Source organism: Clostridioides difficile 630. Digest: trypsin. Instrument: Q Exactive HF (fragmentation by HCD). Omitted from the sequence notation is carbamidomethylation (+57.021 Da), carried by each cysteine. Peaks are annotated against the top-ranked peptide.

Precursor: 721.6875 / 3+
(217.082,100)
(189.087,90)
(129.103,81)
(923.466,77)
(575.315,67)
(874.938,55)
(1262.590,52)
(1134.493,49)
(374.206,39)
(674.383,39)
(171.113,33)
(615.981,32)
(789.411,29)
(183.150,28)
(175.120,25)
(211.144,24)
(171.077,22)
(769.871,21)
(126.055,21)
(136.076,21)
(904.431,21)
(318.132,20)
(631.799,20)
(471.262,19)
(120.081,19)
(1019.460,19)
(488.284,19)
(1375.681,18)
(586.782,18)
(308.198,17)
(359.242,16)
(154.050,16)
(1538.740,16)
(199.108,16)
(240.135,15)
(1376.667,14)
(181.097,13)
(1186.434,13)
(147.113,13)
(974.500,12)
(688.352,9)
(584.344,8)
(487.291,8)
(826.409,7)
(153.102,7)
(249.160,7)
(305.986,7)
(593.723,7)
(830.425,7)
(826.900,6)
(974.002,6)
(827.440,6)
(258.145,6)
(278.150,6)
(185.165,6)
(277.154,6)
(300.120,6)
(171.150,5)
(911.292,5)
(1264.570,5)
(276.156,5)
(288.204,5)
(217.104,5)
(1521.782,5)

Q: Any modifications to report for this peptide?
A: Nope.

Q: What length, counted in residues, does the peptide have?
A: It contains 19 residues.

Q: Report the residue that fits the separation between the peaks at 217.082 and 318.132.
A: The step is 101.050; threonine (T) has residue mass 101.048 and matches it.

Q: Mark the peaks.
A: 175.120 = y1, 288.204 = y2, 359.242 = y3, 488.284 = y4, 575.315 = y5, 674.383 = y6, 789.411 = y7, 904.431 = y8, 1019.460 = y9, 1134.493 = y10, 1262.590 = y11, 631.799 = y11++, 1375.681 = y12, 1538.740 = y13, 769.871 = y13++, 826.409 = y14++, 874.938 = y15++, 923.466 = y16++, 615.981 = y16+++, 974.002 = y17++, 217.082 = b2, 318.132 = b3, 471.262 = y4-NH3, 300.120 = b3-H2O, 189.087 = a2, 171.113 = TP-CO internal, 181.097 = TP-H2O internal, 183.150 = PI-CO internal, 199.108 = TP internal, 211.144 = PI internal, 249.160 = IY-CO internal, 277.154 = IY internal, 308.198 = PPI internal, 374.206 = PIY internal, 487.291 = PIYI internal, 584.344 = PPIYI internal, 136.076 = Imm-Y, 974.500 = y17++ isotope

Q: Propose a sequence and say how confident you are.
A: {"SETPPIYIKDDDDVSEALR": "near certain"}